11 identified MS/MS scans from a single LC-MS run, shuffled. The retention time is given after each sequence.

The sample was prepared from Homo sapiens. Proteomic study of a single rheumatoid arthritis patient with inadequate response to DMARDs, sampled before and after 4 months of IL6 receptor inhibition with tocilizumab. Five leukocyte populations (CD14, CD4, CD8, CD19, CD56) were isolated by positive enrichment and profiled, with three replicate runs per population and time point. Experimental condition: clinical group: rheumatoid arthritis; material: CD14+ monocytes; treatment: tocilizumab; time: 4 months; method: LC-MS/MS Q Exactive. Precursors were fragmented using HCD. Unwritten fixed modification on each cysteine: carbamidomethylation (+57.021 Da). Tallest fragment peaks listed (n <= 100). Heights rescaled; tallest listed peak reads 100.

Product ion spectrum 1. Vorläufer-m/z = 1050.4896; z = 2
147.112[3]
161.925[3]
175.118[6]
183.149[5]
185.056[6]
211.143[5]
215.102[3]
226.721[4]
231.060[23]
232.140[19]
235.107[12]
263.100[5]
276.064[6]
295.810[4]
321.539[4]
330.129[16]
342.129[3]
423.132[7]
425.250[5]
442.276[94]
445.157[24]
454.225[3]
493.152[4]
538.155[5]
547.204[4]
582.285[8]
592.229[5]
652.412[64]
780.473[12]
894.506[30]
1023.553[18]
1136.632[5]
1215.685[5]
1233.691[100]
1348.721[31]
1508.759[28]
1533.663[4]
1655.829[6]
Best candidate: DDVDFCDPLENQPLPLGR
Conf.: high, 99%
Could also be: n/a
Assignments:
175.118	y(1)
232.140	y(2)
442.276	y(4)
652.412	y(6)
780.473	y(7)
894.506	y(8)
1023.553	y(9)
1136.632	y(10)
1233.691	y(11)
1348.721	y(12)
1508.759	y(13)
1655.829	y(14)
231.060	b(2)
330.129	b(3)
445.157	b(4)
592.229	b(5)
425.250	y(4)-NH3
1215.685	y(11)-H2O
183.149	internal PL-CO
211.143	internal PL
215.102	internal DV
235.107	internal DF-CO
263.100	internal DF
276.064	internal CD
423.132	internal DFC
454.225	internal PLEN
538.155	internal DFCD
582.285	internal PLENQ
tR = 88.7 min

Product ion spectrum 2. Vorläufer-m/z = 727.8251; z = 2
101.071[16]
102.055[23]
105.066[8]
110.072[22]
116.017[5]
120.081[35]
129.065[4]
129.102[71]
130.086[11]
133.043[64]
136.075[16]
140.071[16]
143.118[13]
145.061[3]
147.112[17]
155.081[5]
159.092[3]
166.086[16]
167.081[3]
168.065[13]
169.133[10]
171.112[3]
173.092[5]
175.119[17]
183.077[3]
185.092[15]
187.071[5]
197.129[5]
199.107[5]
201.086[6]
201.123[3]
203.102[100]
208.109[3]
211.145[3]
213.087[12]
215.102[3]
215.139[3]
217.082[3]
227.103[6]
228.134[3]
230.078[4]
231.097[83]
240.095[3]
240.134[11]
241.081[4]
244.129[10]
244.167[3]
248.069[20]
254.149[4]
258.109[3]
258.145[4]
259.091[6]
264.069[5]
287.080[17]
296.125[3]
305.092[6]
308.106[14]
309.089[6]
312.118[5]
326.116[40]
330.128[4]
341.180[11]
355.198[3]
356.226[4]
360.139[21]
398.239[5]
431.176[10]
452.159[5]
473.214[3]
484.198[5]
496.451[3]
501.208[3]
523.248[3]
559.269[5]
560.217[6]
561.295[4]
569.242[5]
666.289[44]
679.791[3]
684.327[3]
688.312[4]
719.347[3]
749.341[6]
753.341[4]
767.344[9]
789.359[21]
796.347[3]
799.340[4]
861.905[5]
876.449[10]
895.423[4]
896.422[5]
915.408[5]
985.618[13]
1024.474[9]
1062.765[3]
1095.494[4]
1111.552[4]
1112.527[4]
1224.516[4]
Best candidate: TEEAEKTPVGSCF
Conf.: high, 99%
Could also be: n/a
Assignments:
166.086	y(1)
326.116	y(2)
569.242	y(5)
666.289	y(6)
767.344	y(7)
895.423	y(8)
1024.474	y(9)
231.097	b(2)
360.139	b(3)
431.176	b(4)
560.217	b(5)
688.312	b(6)
789.359	b(7)
308.106	y(2)-H2O
452.159	y(4)-H2O
213.087	b(2)-H2O
203.102	a(2)
244.129	internal VGS
254.149	internal PVG
287.080	internal GSC-H2O
305.092	internal GSC
312.118	internal EEA-H2O
330.128	internal EEA
341.180	internal PVGS
355.198	internal TPVG
501.208	internal PVGSC
102.055	Imm-E
120.081	Imm-F
133.043	Imm-C(cam)
tR = 33.6 min

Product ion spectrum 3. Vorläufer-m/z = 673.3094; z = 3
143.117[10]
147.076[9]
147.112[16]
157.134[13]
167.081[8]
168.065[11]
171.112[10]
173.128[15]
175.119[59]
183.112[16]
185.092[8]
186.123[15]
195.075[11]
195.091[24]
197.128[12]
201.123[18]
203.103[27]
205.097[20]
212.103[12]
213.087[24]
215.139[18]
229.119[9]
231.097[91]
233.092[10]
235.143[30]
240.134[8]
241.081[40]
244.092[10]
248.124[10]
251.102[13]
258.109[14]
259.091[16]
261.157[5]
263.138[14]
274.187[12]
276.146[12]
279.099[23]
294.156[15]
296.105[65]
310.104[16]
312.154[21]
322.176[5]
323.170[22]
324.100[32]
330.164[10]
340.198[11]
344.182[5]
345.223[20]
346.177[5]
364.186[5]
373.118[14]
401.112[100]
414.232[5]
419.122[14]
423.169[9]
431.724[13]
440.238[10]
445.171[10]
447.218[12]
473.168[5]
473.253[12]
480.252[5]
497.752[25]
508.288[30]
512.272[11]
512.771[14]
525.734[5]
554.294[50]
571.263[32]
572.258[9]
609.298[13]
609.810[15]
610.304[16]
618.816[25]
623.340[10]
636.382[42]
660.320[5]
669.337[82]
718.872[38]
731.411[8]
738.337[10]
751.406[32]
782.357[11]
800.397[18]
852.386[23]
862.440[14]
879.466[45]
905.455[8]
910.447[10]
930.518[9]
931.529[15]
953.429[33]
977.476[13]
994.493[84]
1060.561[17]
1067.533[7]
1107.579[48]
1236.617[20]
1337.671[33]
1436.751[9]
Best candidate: EECYVTEIDQDKYAVR
Conf.: high, 99%
Could also be: n/a
Assignments:
175.119	y(1)
274.187	y(2)
345.223	y(3)
508.288	y(4)
636.382	y(5)
751.406	y(6)
879.466	y(7)
440.238	y(7) 2+
994.493	y(8)
497.752	y(8) 2+
1107.579	y(9)
554.294	y(9) 2+
1236.617	y(10)
618.816	y(10) 2+
1337.671	y(11)
669.337	y(11) 2+
1436.751	y(12)
718.872	y(12) 2+
800.397	y(13) 2+
259.091	b(2)
419.122	b(3)
862.440	y(7)-NH3
431.724	y(7)-NH3 2+
977.476	y(8)-NH3
609.810	y(10)-H2O 2+
610.304	y(10)-NH3 2+
241.081	b(2)-H2O
401.112	b(3)-H2O
231.097	a(2)
143.117	internal AV-CO
171.112	internal AV
173.128	internal VT-CO
183.112	internal VT-H2O
201.123	internal VT
229.119	internal ID
235.143	internal YV-CO
244.092	internal DQ
263.138	internal YV
296.105	internal CY-CO
312.154	internal VTE-H2O
324.100	internal CY
330.164	internal VTE
344.182	internal TEI
346.177	internal YVT-H2O
364.186	internal YVT
423.169	internal CYV
tR = 44.0 min

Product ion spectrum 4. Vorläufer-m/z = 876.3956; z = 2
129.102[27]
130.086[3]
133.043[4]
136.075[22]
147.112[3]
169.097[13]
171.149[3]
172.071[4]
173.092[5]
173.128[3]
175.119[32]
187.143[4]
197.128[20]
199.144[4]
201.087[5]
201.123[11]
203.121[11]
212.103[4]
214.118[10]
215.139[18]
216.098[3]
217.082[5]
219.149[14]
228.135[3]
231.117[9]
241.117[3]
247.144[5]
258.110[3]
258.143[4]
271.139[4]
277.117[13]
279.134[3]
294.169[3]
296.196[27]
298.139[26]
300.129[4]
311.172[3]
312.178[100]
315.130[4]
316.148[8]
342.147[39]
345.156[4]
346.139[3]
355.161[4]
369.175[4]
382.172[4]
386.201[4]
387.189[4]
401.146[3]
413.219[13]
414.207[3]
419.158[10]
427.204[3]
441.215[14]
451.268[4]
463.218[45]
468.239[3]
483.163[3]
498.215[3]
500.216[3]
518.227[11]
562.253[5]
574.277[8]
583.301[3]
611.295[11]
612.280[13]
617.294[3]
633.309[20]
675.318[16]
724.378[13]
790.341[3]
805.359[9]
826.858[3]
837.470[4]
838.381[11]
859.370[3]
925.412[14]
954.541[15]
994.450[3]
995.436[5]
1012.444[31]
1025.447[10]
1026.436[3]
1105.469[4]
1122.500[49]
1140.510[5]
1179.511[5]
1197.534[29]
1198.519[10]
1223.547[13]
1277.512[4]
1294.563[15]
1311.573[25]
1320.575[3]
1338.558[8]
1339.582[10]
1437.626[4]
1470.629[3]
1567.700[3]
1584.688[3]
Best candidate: (pyro)-QVMVNGQSSYTFDHR
Conf.: high, 99%
Could also be: n/a
Assignments:
175.119	y(1)
312.178	y(2)
427.204	y(3)
574.277	y(4)
675.318	y(5)
838.381	y(6)
925.412	y(7)
463.218	y(7) 2+
1012.444	y(8)
1140.510	y(9)
1197.534	y(10)
1311.573	y(11)
342.147	b(3)
441.215	b(4)
612.280	b(6)
294.169	y(2)-H2O
994.450	y(8)-H2O
995.436	y(8)-NH3
498.215	y(8)-NH3 2+
1122.500	y(9)-H2O
562.253	y(9)-NH3 2+
1179.511	y(10)-H2O
1294.563	y(11)-NH3
413.219	a(4)
172.071	internal NG
203.121	internal VM-CO
214.118	internal VN
216.098	internal QS
231.117	internal VM
271.139	internal VNG
300.129	internal NGQ
345.156	internal MVN
136.075	Imm-Y
tR = 51.7 min

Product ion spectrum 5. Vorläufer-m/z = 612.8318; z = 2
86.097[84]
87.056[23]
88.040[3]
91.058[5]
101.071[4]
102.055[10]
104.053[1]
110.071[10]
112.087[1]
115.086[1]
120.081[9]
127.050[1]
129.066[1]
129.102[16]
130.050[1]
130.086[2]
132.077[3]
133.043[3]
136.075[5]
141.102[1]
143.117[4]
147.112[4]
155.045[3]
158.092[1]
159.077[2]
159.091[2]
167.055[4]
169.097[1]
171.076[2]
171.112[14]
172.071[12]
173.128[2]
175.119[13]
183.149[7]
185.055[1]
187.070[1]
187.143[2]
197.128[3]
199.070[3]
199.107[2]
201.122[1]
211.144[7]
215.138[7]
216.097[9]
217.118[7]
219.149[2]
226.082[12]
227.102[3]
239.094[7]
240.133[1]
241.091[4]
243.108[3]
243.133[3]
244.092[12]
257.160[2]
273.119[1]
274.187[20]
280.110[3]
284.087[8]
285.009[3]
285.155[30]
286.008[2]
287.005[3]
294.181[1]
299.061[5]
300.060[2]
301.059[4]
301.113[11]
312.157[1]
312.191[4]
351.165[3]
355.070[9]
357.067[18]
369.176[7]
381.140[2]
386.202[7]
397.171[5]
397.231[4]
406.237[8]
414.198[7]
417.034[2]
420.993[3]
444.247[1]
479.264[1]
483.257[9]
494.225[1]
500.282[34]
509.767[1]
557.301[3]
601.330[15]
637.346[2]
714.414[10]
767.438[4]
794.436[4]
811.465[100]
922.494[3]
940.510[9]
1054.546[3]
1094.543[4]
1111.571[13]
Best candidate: IGNEPLTPEVR
Conf.: high, 99%
Could also be: n/a
Assignments:
175.119	y(1)
274.187	y(2)
500.282	y(4)
601.330	y(5)
714.414	y(6)
811.465	y(7)
406.237	y(7) 2+
940.510	y(8)
1054.546	y(9)
1111.571	y(10)
171.112	b(2)
285.155	b(3)
414.198	b(4)
158.092	y(1)-NH3
386.202	y(3)-NH3
483.257	y(4)-NH3
794.436	y(7)-NH3
397.231	y(7)-H2O 2+
922.494	y(8)-H2O
1094.543	y(10)-NH3
397.171	b(4)-NH3
494.225	b(5)-NH3
143.117	a(2)
257.160	a(3)
172.071	internal GN
183.149	internal PL-CO
187.143	internal LT-CO
197.128	internal LT-H2O
199.107	internal TP
211.144	internal PL
215.138	internal LT
216.097	internal NE-CO
226.082	internal NE-H2O
227.102	internal EP
244.092	internal NE
294.181	internal PLT-H2O
301.113	internal GNE
312.191	internal PLT
86.097	Imm-L/I
87.056	Imm-N
102.055	Imm-E
112.087	Imm-R-NH3
tR = 34.1 min

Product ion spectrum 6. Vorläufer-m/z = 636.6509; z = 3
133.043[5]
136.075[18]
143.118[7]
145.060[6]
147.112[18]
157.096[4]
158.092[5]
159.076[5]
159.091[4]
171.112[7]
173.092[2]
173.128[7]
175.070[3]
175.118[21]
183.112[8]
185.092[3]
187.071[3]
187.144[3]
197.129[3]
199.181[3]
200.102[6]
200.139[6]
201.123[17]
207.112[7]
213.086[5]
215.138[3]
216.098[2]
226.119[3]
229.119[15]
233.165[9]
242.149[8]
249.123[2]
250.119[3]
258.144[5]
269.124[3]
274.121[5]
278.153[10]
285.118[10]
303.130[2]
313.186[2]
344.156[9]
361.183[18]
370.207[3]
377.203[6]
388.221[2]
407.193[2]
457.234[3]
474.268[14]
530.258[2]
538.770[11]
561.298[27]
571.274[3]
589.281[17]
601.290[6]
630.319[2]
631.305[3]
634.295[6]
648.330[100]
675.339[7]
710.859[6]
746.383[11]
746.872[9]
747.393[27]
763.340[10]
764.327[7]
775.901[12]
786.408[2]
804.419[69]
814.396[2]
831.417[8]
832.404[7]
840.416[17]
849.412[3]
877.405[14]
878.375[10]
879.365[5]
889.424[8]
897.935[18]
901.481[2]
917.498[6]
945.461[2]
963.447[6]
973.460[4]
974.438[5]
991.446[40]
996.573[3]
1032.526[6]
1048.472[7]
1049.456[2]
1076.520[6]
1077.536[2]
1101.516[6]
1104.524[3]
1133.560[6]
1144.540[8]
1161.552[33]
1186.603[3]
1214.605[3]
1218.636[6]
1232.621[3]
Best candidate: LDESRFENLGVSSLGER
Conf.: high, 99%
Could also be: n/a
Assignments:
175.118	y(1)
361.183	y(3)
474.268	y(4)
561.298	y(5)
648.330	y(6)
747.393	y(7)
804.419	y(8)
917.498	y(9)
775.901	y(14) 2+
840.416	y(15) 2+
897.935	y(16) 2+
229.119	b(2)
601.290	b(5)
877.405	b(7)
991.446	b(8)
1104.524	b(9)
1161.552	b(10)
158.092	y(1)-NH3
344.156	y(3)-NH3
457.234	y(4)-NH3
630.319	y(6)-H2O
631.305	y(6)-NH3
786.408	y(8)-H2O
831.417	y(15)-H2O 2+
889.424	y(16)-NH3 2+
1144.540	b(10)-NH3
201.123	a(2)
849.412	a(7)
963.447	a(8)
1133.560	a(10)
143.118	internal LG-CO
157.096	internal GV
159.076	internal GE-CO
171.112	internal LG
175.070	internal SS
187.071	internal GE
258.144	internal SLG
tR = 56.1 min

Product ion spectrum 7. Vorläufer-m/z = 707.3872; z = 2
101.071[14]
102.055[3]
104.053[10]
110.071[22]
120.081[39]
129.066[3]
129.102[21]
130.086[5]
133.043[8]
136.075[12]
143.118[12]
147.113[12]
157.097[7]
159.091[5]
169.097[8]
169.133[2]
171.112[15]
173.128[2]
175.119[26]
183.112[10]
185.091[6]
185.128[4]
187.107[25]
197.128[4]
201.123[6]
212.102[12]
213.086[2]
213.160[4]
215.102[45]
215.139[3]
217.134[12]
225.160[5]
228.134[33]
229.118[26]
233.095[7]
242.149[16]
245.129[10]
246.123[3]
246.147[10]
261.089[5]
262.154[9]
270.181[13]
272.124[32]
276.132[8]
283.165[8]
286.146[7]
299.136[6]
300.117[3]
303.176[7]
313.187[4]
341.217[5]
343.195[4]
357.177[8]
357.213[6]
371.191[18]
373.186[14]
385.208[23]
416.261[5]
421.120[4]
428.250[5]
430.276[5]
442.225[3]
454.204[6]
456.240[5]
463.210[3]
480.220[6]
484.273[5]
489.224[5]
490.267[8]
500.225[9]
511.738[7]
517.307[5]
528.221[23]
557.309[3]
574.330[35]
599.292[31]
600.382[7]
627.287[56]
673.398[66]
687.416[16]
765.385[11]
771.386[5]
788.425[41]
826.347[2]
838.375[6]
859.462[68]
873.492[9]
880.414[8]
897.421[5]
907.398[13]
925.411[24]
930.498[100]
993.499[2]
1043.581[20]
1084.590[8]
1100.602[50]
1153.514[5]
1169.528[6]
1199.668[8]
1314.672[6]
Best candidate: VDVGLAADVGTLQR
Conf.: high, 99%
Could also be: n/a
Assignments:
175.119	y(1)
303.176	y(2)
416.261	y(3)
517.307	y(4)
574.330	y(5)
673.398	y(6)
788.425	y(7)
859.462	y(8)
930.498	y(9)
1043.581	y(10)
1100.602	y(11)
1199.668	y(12)
215.102	b(2)
371.191	b(4)
484.273	b(5)
187.107	a(2)
343.195	a(4)
242.149	internal GLA
270.181	internal VGL
272.124	internal DVG
313.187	internal GLAA
341.217	internal VGLA
357.177	internal AADV
385.208	internal DVGL
101.071	Imm-Q
tR = 58.6 min

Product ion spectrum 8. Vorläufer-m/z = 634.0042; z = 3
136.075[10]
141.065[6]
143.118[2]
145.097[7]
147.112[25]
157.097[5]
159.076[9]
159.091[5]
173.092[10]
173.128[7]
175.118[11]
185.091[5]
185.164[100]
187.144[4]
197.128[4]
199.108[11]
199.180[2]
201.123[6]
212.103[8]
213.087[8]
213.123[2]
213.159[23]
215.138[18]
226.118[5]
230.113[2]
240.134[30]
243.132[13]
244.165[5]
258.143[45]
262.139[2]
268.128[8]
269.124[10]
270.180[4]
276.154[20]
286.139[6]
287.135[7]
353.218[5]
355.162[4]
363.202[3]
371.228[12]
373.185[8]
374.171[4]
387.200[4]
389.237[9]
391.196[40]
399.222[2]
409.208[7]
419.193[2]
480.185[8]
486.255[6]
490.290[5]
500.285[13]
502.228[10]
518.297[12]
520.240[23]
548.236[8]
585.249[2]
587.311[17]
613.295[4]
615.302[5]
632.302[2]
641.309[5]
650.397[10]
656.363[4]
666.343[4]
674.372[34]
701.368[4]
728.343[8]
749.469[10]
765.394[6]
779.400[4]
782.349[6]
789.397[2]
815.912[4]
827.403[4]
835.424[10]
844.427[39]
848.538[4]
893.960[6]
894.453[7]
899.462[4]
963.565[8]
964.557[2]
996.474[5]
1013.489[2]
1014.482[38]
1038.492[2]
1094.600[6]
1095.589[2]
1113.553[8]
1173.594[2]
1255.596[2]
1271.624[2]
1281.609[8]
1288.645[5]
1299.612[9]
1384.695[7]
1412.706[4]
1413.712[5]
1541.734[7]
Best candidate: LVGTQIDLRDDPSTIEK
Conf.: high, 99%
Could also be: n/a
Assignments:
147.112	y(1)
276.154	y(2)
389.237	y(3)
490.290	y(4)
674.372	y(6)
789.397	y(7)
1173.594	y(10)
587.311	y(10) 2+
1288.645	y(11)
701.368	y(12) 2+
765.394	y(13) 2+
815.912	y(14) 2+
844.427	y(15) 2+
893.960	y(16) 2+
213.159	b(2)
270.180	b(3)
371.228	b(4)
258.143	y(2)-H2O
656.363	y(6)-H2O
1271.624	y(11)-NH3
1384.695	y(12)-NH3
835.424	y(15)-H2O 2+
353.218	b(4)-H2O
185.164	a(2)
141.065	internal GT-H2O
157.097	internal VG
159.076	internal GT
185.091	internal PS
187.144	internal TI-CO
197.128	internal TI-H2O
212.103	internal TQ-H2O
213.087	internal DP
215.138	internal TI
230.113	internal TQ
243.132	internal IE
268.128	internal PST-H2O
269.124	internal GTQ-H2O
286.139	internal PST
287.135	internal GTQ
399.222	internal PSTI
tR = 47.0 min

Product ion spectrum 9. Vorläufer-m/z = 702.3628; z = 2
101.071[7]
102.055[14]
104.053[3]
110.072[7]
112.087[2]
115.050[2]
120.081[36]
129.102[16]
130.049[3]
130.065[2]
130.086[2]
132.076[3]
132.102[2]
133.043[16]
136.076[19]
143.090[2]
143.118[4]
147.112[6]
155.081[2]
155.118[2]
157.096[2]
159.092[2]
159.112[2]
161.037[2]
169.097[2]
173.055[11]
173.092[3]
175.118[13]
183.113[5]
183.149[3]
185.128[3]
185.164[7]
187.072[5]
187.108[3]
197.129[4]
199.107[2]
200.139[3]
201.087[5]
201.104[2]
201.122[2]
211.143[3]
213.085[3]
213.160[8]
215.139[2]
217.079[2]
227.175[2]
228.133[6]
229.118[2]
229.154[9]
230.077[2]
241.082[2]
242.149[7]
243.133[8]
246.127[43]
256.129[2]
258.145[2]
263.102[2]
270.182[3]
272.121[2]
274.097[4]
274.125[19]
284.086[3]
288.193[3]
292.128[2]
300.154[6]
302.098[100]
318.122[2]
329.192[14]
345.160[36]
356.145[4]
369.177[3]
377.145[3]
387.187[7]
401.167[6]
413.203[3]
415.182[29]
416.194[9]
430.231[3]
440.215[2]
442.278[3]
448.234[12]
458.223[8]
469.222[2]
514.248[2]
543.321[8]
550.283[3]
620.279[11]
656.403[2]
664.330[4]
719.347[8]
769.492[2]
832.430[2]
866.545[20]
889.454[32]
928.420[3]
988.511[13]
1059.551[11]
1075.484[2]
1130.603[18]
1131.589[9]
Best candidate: CLAAVGLVGDLCR
Conf.: fairly high, 90%
Could also be: n/a
Assignments:
175.118	y(1)
448.234	y(3)
620.279	y(5)
719.347	y(6)
832.430	y(7)
889.454	y(8)
988.511	y(9)
1059.551	y(10)
1130.603	y(11)
274.125	b(2)
345.160	b(3)
416.194	b(4)
318.122	y(2)-NH3
133.043	a(1)
246.127	a(2)
228.133	internal AVG
242.149	internal AAV
270.182	internal VGL
272.121	internal VGD
112.087	Imm-R-NH3
Likely interfering peptide: FDNCPLLTIPGR/2 at m/z 701.86, with b(2) 263.102, y(3) 329.192, b(3) 377.145, y(4) 442.278, y(5) 543.321, y(6) 656.403, y(7) 769.492, y(8) 866.545
tR = 67.9 min

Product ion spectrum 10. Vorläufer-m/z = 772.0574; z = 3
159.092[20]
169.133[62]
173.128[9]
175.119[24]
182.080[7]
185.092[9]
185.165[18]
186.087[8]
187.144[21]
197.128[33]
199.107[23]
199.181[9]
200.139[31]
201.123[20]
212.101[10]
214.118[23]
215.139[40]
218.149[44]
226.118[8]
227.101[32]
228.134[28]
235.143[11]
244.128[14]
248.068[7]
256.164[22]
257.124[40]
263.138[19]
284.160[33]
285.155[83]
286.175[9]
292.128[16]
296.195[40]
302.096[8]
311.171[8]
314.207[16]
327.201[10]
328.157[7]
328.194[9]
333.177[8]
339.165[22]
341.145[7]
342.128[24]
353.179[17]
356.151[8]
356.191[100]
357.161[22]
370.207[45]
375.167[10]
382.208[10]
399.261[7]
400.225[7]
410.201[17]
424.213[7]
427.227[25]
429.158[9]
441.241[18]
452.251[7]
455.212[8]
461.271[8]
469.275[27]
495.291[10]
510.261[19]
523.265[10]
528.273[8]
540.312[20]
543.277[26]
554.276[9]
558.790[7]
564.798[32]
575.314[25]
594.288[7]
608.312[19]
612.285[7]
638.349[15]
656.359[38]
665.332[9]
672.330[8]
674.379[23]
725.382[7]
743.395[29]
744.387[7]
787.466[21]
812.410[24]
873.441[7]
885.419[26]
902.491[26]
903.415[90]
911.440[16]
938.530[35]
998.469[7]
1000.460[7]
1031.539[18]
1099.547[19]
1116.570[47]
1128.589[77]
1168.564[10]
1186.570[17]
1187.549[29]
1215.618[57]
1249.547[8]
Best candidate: KDEGLLSCPVSPEDIVNKDAK
Conf.: high, 99%
Could also be: n/a
Assignments:
218.149	y(2)
333.177	y(3)
461.271	y(4)
575.314	y(5)
674.379	y(6)
787.466	y(7)
902.491	y(8)
1031.539	y(9)
1128.589	y(10)
564.798	y(10) 2+
1215.618	y(11)
608.312	y(11) 2+
244.128	b(2)
543.277	b(5)
656.359	b(6)
743.395	b(7)
903.415	b(8)
1099.547	b(10)
1186.570	b(11)
200.139	y(2)-H2O
201.123	y(2)-NH3
226.118	b(2)-H2O
227.101	b(2)-NH3
263.138	b(5)-H2O 2+
638.349	b(6)-H2O
725.382	b(7)-H2O
885.419	b(8)-H2O
1168.564	b(11)-H2O
284.160	internal PVS
296.195	internal LLS-H2O
302.096	internal DEG
314.207	internal LLS
327.201	internal IVN
342.128	internal PED
357.161	internal CPV
429.158	internal SPED
455.212	internal PEDI
554.276	internal PEDIV
tR = 50.5 min

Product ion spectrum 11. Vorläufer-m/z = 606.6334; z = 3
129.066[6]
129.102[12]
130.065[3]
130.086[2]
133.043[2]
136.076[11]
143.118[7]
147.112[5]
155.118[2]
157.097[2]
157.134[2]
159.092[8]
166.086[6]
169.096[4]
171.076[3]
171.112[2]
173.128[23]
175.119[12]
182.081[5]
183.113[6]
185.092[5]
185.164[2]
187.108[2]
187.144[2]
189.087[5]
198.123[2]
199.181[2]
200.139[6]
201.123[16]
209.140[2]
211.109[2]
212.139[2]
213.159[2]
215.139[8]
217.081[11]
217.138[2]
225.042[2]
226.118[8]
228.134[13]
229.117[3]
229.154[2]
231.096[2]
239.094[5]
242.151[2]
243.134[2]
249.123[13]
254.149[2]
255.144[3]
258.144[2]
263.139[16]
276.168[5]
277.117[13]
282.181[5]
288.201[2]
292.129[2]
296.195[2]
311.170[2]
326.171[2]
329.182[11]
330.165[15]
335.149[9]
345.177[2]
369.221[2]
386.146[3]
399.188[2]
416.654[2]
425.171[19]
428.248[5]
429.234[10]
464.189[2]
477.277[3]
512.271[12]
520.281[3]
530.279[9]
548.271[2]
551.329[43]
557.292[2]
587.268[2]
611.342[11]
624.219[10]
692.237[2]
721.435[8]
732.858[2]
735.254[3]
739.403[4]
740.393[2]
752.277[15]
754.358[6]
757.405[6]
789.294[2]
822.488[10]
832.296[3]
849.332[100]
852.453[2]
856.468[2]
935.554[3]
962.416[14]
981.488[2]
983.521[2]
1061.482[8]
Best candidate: TDIVTVQVLPQCECR
Conf.: high, 99%
Could also be: n/a
Assignments:
175.119	y(1)
335.149	y(2)
464.189	y(3)
624.219	y(4)
752.277	y(5)
849.332	y(6)
425.171	y(6) 2+
962.416	y(7)
1061.482	y(8)
217.081	b(2)
330.165	b(3)
429.234	b(4)
530.279	b(5)
757.405	b(7)
856.468	b(8)
735.254	y(5)-NH3
832.296	y(6)-NH3
416.654	y(6)-NH3 2+
512.271	b(5)-H2O
611.342	b(6)-H2O
739.403	b(7)-H2O
189.087	a(2)
173.128	internal VT-CO
183.113	internal VT-H2O
185.164	internal IV-CO
198.123	internal PQ-CO
200.139	internal VQ-CO
201.123	internal VT
213.159	internal IV
226.118	internal PQ
228.134	internal VQ
229.117	internal DI
311.170	internal TVQ-H2O
329.182	internal TVQ
386.146	internal PQC
428.248	internal VTVQ
133.043	Imm-C(cam)
tR = 59.0 min